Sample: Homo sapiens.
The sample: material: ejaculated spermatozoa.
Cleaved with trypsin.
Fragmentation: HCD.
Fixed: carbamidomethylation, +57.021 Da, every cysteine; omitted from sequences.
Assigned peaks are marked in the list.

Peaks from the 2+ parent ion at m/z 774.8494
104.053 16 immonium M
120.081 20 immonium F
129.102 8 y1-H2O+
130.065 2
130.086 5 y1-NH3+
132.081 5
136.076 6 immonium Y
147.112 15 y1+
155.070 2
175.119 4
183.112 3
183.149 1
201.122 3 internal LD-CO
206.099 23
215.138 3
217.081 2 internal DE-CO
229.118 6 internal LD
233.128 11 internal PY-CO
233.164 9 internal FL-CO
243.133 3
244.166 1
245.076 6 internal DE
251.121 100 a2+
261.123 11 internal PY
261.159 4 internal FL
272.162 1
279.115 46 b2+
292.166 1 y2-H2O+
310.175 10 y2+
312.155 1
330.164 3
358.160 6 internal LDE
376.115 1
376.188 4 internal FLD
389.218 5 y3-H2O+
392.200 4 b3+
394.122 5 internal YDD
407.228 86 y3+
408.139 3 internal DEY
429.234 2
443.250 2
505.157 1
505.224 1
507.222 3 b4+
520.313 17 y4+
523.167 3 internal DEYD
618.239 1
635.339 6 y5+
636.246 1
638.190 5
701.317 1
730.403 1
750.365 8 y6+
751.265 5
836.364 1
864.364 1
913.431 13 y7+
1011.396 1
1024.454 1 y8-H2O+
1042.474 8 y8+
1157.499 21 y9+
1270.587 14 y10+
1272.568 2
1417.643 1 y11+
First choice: MFLDEYDDIPYK
P(correct): 99%
Chemical formula: C72H101N13O23S | Calculated mass: 1547.6854 Da | Precursor error: -0.7 ppm | Intensity explained: 86% | Bond coverage: 11 of 11 | Protein match: Dynein axonemal heavy chain 1 (DNAH1, Q9P2D7) | Protein positions: 3859-3870 | Taxon: Homo sapiens